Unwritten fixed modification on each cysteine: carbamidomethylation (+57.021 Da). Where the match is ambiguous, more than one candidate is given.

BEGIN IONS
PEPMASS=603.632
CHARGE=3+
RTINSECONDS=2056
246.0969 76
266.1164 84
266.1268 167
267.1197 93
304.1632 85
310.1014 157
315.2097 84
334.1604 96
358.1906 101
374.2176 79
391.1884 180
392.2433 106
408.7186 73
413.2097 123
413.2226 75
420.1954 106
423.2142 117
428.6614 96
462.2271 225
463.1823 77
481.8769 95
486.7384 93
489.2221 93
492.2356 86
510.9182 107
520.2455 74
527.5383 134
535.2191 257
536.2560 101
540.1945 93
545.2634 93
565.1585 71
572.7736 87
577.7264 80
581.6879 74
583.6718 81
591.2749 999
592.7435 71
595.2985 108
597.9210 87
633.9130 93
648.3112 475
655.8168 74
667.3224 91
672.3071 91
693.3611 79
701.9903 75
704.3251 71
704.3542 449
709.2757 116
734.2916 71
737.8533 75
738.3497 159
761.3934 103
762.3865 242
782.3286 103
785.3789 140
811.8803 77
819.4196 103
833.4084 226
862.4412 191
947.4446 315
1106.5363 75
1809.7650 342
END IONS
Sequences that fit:
- HQPGDILTNEIEASER (0.99)
Calculated mass: 1807.8701 Da
Source protein: GntR-family transcriptional regulator (CCNA_01487, A0A0H3C875)
Protein positions: 40-55
Protein's organism: Caulobacter vibrioides
Stretches of unproven order: H1-Q2, P3-G4, E15-R16
What each peak is:
y5: 591.2749
b6: 648.3112
y6: 704.3542
y8: 947.4446
b5: 535.2191
y7: 833.4084
y4: 462.2271
b8: 862.4412
y3: 391.1884
b2: 266.1268
b8-NH3²⁺: 423.2142
b4: 420.1954
b7: 761.3934
y10-NH3²⁺: 572.7736
y2: 304.1632

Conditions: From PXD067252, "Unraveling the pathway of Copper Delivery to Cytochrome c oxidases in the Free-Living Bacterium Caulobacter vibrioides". The specimen is from Caulobacter vibrioides NA1000. Conditions of this sample: strain: NA1000; material: whole cells. The protease here was trypsin. Spectrometer: timsTOF Pro.